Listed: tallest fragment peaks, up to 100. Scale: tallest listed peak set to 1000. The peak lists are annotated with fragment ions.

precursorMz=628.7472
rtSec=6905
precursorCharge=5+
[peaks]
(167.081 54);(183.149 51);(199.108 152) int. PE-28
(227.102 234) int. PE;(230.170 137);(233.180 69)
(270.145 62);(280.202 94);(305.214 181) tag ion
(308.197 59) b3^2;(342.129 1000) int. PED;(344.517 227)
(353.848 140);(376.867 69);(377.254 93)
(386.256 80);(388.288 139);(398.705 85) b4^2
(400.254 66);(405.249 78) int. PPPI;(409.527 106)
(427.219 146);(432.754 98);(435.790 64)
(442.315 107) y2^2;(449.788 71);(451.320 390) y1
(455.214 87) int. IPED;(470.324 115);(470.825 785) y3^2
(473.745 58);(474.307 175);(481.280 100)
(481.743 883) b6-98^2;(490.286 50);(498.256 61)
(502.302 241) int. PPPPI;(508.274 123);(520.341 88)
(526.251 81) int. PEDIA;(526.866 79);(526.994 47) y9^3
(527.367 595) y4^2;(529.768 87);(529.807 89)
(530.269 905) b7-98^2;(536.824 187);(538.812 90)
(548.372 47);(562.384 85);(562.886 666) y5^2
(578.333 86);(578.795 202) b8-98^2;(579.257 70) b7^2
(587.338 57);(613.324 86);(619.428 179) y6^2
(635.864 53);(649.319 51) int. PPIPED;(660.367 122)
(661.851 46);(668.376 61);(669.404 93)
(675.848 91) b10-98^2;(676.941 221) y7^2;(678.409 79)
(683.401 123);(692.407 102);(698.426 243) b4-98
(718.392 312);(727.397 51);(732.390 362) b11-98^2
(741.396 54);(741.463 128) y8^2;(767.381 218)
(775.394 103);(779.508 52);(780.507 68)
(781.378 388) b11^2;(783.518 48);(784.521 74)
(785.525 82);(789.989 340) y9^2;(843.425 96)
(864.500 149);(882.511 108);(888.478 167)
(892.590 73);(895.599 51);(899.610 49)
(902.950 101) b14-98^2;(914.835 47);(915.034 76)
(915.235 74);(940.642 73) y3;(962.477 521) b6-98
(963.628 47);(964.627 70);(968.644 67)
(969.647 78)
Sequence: (tmtpro)-GPRT(ph)PS(ph)PPPPIPEDIALGK(tmtpro)K(tmtpro)
Chance of being right: 0.99
Lower-ranked matches: none found
Elemental formula: C118[13C]21H232N28[15N]6O42P2 | Theoretical neutral mass: 3138.7065 Da | Precursor mass error: -2.2 ppm | Bond coverage: 12 of 19 | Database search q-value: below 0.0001 | Protein: Zinc finger CCCH domain-containing protein 13 (ZC3H13, Q5T200) | Position in protein: 260-279 | Species: Homo sapiens | Neutral mass: 3138.700 Da

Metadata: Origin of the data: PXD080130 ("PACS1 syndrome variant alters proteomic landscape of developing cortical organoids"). Species sampled: Homo sapiens. Experimental condition: material: cortical organoids. Digestion: trypsin. The mass spectrometer used was Orbitrap Fusion Lumos, with HCD as the fragmentation method.